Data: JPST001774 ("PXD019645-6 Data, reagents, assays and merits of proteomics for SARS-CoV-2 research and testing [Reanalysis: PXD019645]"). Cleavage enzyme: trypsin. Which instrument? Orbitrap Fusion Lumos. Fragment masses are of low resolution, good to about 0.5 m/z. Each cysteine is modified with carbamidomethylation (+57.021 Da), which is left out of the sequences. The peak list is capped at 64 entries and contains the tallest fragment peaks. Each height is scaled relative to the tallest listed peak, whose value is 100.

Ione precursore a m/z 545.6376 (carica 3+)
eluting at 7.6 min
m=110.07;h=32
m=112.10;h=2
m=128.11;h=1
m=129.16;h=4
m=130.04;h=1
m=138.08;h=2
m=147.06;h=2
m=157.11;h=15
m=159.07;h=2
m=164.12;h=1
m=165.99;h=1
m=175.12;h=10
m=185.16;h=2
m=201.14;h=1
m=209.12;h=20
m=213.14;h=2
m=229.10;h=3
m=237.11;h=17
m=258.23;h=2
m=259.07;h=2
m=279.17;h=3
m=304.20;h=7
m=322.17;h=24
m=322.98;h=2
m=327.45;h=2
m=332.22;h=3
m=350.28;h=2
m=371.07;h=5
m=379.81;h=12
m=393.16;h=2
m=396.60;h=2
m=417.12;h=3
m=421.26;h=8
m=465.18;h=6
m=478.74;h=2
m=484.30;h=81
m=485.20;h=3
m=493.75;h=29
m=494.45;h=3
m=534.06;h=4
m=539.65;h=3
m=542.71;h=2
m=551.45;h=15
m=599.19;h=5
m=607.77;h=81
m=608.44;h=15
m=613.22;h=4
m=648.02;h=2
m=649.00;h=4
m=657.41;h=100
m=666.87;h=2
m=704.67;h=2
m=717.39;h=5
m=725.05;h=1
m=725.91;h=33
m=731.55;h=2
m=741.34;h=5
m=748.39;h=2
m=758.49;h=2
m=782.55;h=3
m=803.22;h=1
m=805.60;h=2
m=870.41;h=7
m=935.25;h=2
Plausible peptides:
- AIHVLDVEQGRLER, near certain
Precursor error: +0.6 ppm | Matched intensity: 75% | Backbone bonds with an ion: 10 of 13 | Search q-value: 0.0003 | Precursor neutral mass: 1633.891 Da | Stretches of unproven order: Q9-R11, L12-E13
Fragment matches: 110.07 Imm-H | 157.11 a2 or y1-H2O | 175.12 y1 | 185.16 b2 | 209.12 y3^2+ | 322.17 b3 | 379.81 y6^2+ | 421.26 b4 | 484.30 y12^3+ | 493.75 y8^2+ | 551.45 y9^2+ | 607.77 y10^2+ | 657.41 y11^2+ | 725.91 y12^2+ | 748.39 b7 | 782.55 y13^2+ | 870.41 y7-NH3